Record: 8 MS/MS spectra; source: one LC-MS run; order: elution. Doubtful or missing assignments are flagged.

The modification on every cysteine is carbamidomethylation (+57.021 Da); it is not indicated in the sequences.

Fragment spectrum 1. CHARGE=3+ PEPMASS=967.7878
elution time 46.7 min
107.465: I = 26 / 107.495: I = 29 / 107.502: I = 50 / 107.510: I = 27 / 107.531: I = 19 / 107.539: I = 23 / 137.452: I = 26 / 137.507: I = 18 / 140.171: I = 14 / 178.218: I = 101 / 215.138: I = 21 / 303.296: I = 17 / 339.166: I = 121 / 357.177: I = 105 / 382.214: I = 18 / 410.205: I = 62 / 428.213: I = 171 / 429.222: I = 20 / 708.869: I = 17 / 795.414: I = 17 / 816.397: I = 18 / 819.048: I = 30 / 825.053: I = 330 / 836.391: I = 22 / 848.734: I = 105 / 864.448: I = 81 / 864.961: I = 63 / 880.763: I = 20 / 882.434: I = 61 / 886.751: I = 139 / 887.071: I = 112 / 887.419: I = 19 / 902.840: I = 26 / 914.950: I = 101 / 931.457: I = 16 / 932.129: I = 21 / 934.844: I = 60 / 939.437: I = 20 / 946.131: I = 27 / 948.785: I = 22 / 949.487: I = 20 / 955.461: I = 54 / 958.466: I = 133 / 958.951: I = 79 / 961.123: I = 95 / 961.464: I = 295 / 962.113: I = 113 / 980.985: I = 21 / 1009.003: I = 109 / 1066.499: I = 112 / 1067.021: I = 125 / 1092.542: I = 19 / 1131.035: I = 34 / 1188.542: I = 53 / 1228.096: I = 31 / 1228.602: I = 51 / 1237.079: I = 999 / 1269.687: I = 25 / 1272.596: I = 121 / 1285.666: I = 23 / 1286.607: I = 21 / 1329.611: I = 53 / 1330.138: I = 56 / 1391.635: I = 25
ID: ELNAPDEDGMTPTLWAAYHGNLESLR as its M+1 isotope - 0.80; or none of these - 0.20
Measured neutral mass: 2900.342 Da (M+1 peak)
Assigned peaks: 215.138 [a2+]; 339.166 [b3-H2O+]; 357.177 [b3+]; 410.205 [b4-H2O+]; 428.213 [b4+]; 429.222 [b4+ isotope]; 848.734 [y23+++]; 864.448 [y15++]; 864.961 [y15++ isotope]; 886.751 [y24+++]; 887.071 [y24+++ isotope]; 887.419 [y24+++ 2nd isotope]; 961.464 [precursor-H2O+++]; 1009.003 [y18++]; 1066.499 [y19++]; 1131.035 [y20++]; 1188.542 [y21++]; 1237.079 [y22++]; 1272.596 [y23++]; 1329.611 [y24++]

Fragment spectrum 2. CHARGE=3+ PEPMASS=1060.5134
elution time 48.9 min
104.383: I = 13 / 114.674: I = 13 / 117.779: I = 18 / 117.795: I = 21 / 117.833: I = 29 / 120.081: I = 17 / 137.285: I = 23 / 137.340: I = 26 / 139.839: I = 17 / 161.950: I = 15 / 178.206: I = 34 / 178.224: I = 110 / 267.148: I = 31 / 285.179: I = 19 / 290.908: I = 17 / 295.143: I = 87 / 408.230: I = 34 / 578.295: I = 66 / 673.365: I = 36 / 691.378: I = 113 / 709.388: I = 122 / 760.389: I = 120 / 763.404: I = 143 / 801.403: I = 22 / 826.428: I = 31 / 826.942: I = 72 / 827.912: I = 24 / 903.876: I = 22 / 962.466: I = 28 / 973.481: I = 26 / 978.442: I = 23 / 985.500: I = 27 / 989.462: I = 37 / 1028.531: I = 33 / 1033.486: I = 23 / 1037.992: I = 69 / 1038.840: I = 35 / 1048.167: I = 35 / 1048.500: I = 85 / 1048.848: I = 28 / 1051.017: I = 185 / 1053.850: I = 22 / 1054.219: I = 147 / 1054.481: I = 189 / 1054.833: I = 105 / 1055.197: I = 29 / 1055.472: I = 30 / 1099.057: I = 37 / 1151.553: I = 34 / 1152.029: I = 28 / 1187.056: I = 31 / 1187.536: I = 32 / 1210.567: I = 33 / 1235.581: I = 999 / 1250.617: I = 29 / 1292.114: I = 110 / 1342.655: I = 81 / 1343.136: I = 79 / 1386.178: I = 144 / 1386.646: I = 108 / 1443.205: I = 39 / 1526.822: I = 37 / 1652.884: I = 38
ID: FFLSTLPASGECQWHYANPLVPSSSSPAK as its M+1 isotope - 0.90
PTMs: only the fixed ones
Measured neutral mass: 3178.518 Da (M+1 peak)
Assigned peaks: 120.081 [immonium F]; 267.148 [a2+]; 295.143 [b2+]; 408.230 [b3+]; 578.295 [b5-H2O+]; 691.378 [b6-H2O+]; 709.388 [b6+]; 760.389 [y8+]; 989.462 [b17-H2O++]; 1054.219 [precursor-H2O+++]; 1054.481 [precursor-NH3+++]; 1054.833 [precursor-NH3+++ isotope]; 1055.472 [b18++]; 1151.553 [y21++]; 1152.029 [b20-NH3++]; 1187.056 [y22++]; 1235.581 [y23++]; 1292.114 [y24++]; 1342.655 [y25++]; 1343.136 [y25++ isotope]; 1386.178 [y26++]

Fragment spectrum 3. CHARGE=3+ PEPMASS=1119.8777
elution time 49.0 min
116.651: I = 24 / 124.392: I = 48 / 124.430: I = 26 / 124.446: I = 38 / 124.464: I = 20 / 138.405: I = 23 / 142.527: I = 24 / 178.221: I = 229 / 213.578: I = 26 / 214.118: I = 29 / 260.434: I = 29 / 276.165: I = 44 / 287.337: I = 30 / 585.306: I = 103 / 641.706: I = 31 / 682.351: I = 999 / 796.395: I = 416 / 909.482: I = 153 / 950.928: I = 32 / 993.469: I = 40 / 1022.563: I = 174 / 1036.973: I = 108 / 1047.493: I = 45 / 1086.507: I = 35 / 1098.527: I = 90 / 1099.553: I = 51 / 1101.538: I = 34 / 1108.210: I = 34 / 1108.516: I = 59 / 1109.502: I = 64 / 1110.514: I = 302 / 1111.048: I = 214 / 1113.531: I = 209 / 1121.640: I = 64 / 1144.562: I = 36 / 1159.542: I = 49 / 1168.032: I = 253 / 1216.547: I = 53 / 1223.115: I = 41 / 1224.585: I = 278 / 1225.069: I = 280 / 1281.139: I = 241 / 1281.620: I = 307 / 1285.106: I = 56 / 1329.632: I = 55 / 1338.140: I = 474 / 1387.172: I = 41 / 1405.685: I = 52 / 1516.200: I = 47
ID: VNLGYLQDEMNDHQNTLSYVLINPPPDTR as its M+1 isotope - 0.90
PTMs: none
Measured neutral mass: 3356.611 Da (M+1 peak)
Assigned peaks: 214.118 [b2+]; 276.165 [y2+]; 585.306 [y5+]; 682.351 [y6+]; 796.395 [y7+]; 909.482 [y8+]; 993.469 [b17++]; 1022.563 [y9+]; 1036.973 [b18++]; 1109.502 [b19-H2O++]; 1113.531 [precursor-H2O+++]; 1121.640 [y10+]; 1159.542 [b20-NH3++]; 1168.032 [b20++]; 1224.585 [b21++]; 1225.069 [b21++ isotope]; 1281.139 [b22++]; 1281.620 [b22++ isotope]; 1285.106 [y22++]; 1329.632 [b23-NH3++]; 1338.140 [b23++]; 1405.685 [y24++]

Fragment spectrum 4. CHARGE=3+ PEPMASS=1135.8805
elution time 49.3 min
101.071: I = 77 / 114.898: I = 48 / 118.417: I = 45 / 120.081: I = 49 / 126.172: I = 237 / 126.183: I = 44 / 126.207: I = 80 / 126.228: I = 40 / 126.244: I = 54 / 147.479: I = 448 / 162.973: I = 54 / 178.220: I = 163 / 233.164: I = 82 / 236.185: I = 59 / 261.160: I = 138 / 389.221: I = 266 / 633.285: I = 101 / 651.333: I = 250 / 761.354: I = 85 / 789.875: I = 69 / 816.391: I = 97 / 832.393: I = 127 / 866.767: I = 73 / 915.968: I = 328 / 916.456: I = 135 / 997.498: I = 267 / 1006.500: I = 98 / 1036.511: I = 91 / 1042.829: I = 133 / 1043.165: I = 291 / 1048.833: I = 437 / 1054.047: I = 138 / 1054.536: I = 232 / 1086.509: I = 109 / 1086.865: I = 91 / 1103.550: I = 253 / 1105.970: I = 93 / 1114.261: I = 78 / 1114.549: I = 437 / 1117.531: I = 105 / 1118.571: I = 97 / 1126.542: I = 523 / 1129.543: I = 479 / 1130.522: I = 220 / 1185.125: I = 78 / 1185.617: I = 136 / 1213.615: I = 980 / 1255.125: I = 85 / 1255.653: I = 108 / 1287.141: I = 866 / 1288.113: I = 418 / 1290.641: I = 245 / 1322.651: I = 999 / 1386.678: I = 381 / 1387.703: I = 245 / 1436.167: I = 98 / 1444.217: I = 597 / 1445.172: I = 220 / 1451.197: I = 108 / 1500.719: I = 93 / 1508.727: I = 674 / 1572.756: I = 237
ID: FLQEDQAM(+15.99)GVYLYGELMVSEDARQQQLAR as its M+1 isotope - 0.90
PTMs: oxidation on M8
Measured neutral mass: 3404.620 Da (M+1 peak)
Assigned peaks: 101.071 [immonium Q]; 120.081 [immonium F]; 233.164 [a2+]; 261.160 [b2+]; 389.221 [b3+]; 633.285 [b5+]; 651.333 [y11++]; 761.354 [b6+]; 832.393 [b7+]; 915.968 [y16++]; 916.456 [y16++ isotope]; 997.498 [y17++]; 1048.833 [y27+++]; 1054.047 [y18++]; 1054.536 [y18++ isotope]; 1117.531 [b10-H2O+]; 1126.542 [y19-H2O++]; 1129.543 [precursor-H2O+++]; 1185.125 [y20++]; 1185.617 [y20++ isotope]; 1213.615 [y21++]; 1255.125 [y22-CH4SO++]; 1287.141 [y22++]; 1322.651 [y23++]; 1386.678 [y24++]; 1444.217 [y25++]; 1451.197 [b25-NH3++]; 1508.727 [y26++]; 1572.756 [y27++]

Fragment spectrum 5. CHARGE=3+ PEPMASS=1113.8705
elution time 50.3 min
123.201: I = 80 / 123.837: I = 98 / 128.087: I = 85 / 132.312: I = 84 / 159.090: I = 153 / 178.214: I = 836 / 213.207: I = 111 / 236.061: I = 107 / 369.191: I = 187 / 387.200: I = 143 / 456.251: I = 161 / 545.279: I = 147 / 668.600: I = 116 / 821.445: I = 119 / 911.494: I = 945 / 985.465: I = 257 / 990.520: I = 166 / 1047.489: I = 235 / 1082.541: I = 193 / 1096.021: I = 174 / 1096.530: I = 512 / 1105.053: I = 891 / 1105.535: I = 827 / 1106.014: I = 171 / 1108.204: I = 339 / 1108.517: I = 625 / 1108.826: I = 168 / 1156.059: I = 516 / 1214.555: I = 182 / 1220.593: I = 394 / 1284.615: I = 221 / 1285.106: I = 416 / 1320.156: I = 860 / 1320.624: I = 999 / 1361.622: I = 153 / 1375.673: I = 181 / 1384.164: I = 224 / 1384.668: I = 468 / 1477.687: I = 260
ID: LSWWQAQESCEQQFGHLALQ(+0.98)PPDGVLASR - 0.35; or LSWWQAQESCEQQ(+0.98)FGHLALQPPDGVLASR - 0.25; or LSWWQAQESCEQ(+0.98)QFGHLALQPPDGVLASR - 0.25; or none of these - 0.15
Too few site-determining ions to place the modification firmly.
Measured neutral mass: 3338.590 Da
Assigned peaks, assuming the first: 159.090 [immonium W]; 369.191 [b3-H2O+]; 387.200 [b3+]; 456.251 [y9++]; 911.494 [y9+]; 1108.204 [precursor-NH3+++]; 1156.059 [y21++]; 1220.593 [y22++]; 1284.615 [y23++]; 1285.106 [y23++ isotope]; 1384.164 [y25++]; 1384.668 [y25++ isotope]

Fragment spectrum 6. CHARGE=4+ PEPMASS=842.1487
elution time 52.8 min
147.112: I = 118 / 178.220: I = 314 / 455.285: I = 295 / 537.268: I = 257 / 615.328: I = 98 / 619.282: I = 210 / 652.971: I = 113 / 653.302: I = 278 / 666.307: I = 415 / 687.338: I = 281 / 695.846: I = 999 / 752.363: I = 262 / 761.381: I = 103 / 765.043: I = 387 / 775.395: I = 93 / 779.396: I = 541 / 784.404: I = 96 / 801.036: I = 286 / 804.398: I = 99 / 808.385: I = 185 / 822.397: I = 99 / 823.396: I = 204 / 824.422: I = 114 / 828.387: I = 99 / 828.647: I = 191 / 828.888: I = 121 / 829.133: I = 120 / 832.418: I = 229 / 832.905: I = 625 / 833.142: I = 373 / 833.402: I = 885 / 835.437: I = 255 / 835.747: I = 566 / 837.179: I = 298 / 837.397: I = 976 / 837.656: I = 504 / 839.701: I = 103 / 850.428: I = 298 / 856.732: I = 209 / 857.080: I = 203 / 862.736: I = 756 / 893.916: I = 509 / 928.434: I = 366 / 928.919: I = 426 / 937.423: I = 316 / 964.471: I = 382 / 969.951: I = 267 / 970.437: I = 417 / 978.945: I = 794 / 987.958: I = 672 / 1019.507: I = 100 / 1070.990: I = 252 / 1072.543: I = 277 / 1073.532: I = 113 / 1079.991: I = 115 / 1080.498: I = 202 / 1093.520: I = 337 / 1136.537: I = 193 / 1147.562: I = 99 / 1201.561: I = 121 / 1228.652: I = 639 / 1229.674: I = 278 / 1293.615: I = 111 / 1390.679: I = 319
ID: ENQYFHVHGGIEFDISTPSIENALEDFQK as its M+1 isotope - 0.90
PTMs: none
Measured neutral mass: 3364.566 Da (M+1 peak)
Assigned peaks: 147.112 [y1+]; 537.268 [y4+]; 666.307 [y5+]; 687.338 [y12-NH3++]; 695.846 [y12++]; 761.381 [y6-H2O+]; 779.396 [y6+]; 801.036 [b21+++]; 832.418 [y7-H2O+]; 833.402 [y7-NH3+]; 837.656 [precursor-NH3++++]; 850.428 [y7+]; 862.736 [b23+++]; 893.916 [b15++]; 928.434 [b16-H2O++]; 928.919 [b16-NH3++]; 937.423 [b16++]; 964.471 [y8+]; 978.945 [b17-H2O++]; 987.958 [b17++]; 1070.990 [b19-H2O++]; 1079.991 [b19++]; 1080.498 [b19++ isotope]; 1093.520 [y9+]; 1136.537 [b20++]; 1293.615 [y11+]; 1390.679 [y12+]

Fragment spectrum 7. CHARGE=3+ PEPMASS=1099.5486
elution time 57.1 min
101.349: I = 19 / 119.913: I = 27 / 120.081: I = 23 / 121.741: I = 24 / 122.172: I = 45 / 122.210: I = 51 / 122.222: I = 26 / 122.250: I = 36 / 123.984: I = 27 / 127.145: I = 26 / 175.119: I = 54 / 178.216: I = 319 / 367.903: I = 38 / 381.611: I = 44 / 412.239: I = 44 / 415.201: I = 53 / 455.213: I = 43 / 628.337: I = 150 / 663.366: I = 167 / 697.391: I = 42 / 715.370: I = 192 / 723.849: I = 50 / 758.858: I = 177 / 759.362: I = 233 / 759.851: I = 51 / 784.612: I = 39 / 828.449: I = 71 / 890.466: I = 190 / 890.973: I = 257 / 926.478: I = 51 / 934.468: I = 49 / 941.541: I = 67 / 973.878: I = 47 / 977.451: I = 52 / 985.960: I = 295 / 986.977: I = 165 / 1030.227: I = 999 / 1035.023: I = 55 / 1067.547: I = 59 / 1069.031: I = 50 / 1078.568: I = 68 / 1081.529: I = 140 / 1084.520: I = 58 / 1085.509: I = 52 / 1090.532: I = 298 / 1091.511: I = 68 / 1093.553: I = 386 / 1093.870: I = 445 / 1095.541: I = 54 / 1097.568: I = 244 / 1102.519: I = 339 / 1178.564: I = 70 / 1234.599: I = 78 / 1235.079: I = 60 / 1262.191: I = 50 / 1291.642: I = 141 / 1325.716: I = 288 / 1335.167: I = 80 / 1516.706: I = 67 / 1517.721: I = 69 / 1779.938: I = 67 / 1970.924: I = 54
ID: SSYDAQTHLVPM(+15.99)VAPDELPTWILSPQDLR as its M+1 isotope - 0.85; or none of these - 0.15
PTMs: oxidation on M12
Measured neutral mass: 3295.624 Da (M+1 peak)
Assigned peaks: 175.119 [y1+]; 415.201 [int(PM(+15.99)VA)]; 455.213 [int(PDEL)]; 628.337 [y5+]; 663.366 [y11++]; 715.370 [y6+]; 758.858 [b14++]; 759.362 [b14++ isotope]; 759.851 [b14++ 2nd isotope]; 828.449 [y7+]; 890.466 [y15++]; 890.973 [y15++ isotope]; 941.541 [y8+]; 977.451 [b18-NH3++]; 985.960 [b18++]; 1084.520 [b10-H2O+]; 1085.509 [b10-NH3+]; 1093.553 [precursor-NH3+++]; 1093.870 [precursor-NH3+++ isotope]; 1097.568 [y19++]; 1102.519 [b10+]; 1234.599 [b22++]; 1325.716 [y11+]; 1516.706 [b14+]; 1517.721 [b14+ isotope]; 1779.938 [y15+]; 1970.924 [b18+]

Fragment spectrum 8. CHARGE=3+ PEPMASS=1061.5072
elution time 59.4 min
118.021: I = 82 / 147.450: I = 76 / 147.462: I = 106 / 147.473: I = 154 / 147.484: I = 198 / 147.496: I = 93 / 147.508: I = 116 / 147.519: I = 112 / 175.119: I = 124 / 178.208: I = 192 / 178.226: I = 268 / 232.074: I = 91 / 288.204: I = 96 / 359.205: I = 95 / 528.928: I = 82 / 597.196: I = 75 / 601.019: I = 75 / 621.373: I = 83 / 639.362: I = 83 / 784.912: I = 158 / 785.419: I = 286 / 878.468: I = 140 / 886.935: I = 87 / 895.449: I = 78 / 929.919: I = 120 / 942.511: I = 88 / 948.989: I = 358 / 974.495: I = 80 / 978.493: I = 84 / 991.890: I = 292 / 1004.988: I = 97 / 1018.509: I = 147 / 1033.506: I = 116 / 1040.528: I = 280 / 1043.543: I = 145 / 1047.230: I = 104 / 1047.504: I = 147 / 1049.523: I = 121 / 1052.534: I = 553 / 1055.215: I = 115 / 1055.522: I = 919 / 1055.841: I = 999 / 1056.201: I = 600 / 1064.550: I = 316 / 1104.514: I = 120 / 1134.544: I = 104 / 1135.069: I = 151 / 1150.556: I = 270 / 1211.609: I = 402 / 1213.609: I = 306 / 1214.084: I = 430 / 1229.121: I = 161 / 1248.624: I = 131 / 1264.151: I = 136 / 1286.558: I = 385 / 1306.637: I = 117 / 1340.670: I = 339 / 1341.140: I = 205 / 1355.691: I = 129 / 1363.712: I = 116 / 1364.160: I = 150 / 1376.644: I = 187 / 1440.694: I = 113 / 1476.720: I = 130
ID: ACAEAGQAGVHAYPSGSPFLFWEQYLGLR - 0.90
PTMs: only the fixed ones
Measured neutral mass: 3181.500 Da
Assigned peaks: 175.119 [y1+]; 232.074 [b2+]; 288.204 [y2+]; 621.373 [y5+]; 784.912 [y12++]; 785.419 [y12++ isotope]; 878.468 [y7+]; 929.919 [b19++]; 948.989 [y16++]; 1047.504 [y8-NH3+]; 1055.522 [precursor-H2O+++]; 1055.841 [precursor-NH3+++]; 1064.550 [y8+]; 1134.544 [y19++]; 1211.609 [y9+]; 1286.558 [b13+]; 1340.670 [y24++]; 1440.694 [y26++]

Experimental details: Experimental condition: run type: standard; material: synthetic tryptic peptide pool. Mass spectrometer Orbitrap Fusion ETD, fragmentation HCD. These are synthetic peptides, not a digest.